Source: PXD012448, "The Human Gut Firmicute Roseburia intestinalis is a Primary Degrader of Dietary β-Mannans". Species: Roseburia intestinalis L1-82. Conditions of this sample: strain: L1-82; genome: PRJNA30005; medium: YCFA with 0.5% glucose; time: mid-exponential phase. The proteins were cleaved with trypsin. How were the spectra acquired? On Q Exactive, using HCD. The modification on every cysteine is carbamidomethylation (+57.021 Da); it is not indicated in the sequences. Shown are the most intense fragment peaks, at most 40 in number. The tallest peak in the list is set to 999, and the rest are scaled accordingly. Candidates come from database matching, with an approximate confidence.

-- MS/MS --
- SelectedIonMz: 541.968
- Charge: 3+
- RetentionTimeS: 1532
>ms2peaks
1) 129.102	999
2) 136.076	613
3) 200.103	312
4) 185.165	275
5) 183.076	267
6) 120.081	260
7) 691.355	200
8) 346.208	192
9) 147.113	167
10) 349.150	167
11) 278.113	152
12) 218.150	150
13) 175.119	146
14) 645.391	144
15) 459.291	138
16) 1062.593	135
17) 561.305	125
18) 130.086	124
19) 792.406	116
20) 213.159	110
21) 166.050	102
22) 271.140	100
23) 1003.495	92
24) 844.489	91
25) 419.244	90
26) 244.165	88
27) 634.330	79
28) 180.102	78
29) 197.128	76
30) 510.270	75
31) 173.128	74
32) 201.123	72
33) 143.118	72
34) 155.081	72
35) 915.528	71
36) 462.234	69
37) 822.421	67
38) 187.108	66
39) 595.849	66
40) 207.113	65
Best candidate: AQAYKFAAQSVLGAAK (confidence 99%)
Calculated mass: 1622.8780 Da
Explained intensity: 73%
Backbone bonds with an ion: 11 of 15
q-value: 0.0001
Protein: Pyrroline-5-carboxylate reductase (proC, C7G757)
Location: 237-252
Neutral mass: 1622.882 Da
Residues whose order the peaks leave open: A1-Q2, A8-Q9, S10-V11, G13-A14
Peaks accounted for: 120.081 (immonium F), 129.102 (y1-18), 130.086 (y1-17), 136.076 (immonium Y), 147.113 (y1), 183.076 (b2-17), 185.165 (internal VL-28), 187.108 (internal SV), 200.103 (b2), 201.123 (y2-17), 213.159 (internal VL), 218.150 (y2), 271.140 (b3), 346.208 (y4), 459.291 (y5), 510.270 (internal AYKF), 595.849 (y12^2+), 645.391 (y7), 691.355 (b6-18), 844.489 (y9), 915.528 (y10), 1062.593 (y11)